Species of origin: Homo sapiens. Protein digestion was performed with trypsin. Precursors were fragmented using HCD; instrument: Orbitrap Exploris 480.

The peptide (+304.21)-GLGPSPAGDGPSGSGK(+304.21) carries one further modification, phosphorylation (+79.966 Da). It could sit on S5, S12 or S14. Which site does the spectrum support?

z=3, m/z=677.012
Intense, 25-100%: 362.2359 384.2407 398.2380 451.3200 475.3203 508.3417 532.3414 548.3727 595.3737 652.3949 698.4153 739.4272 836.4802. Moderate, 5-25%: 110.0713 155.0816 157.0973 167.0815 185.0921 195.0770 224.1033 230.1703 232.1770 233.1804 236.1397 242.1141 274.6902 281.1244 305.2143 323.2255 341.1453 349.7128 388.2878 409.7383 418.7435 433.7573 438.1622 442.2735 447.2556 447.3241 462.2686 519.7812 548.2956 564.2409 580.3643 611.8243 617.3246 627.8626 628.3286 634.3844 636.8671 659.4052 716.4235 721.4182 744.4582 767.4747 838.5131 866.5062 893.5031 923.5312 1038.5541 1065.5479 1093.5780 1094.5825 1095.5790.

On the basis of y6^2 at 418.7435, y5 at 739.4272 and y6 at 836.4802, the site that fits is S5, not S12. What is seen for y3 at 595.3737, y4 at 652.3949 and y5 at 739.4272 fits S5 and does not fit S14. The residue carrying it is S5: (+304.21)-GLGPS(+79.97)PAGDGPSGSGK(+304.21).

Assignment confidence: 99%
Interpreted peaks:
451.3200 y1
508.3417 y2
595.3737 y3
652.3949 y4
739.4272 y5
836.4802 y6
418.7435 y6^2
893.5031 y7
447.2556 y7^2
1065.5479 y9
617.3246 y11^2
362.2359 b1
475.3203 b2
532.3414 b3
634.3844 y4-H2O
721.4182 y5-H2O
409.7383 y6-H2O^2
698.4153 b5-H3PO4
866.5062 b7-H3PO4
923.5312 b8-H3PO4
1038.5541 b9-H3PO4
1095.5790 b10-H3PO4
447.3241 a2
155.0816 int. GP
157.0973 int. PS-CO
167.0815 int. PS-H2O
185.0921 int. PS
224.1033 int. GPS-H2O
242.1141 int. GPS
341.1453 int. PAGD
305.2143 cleaved tag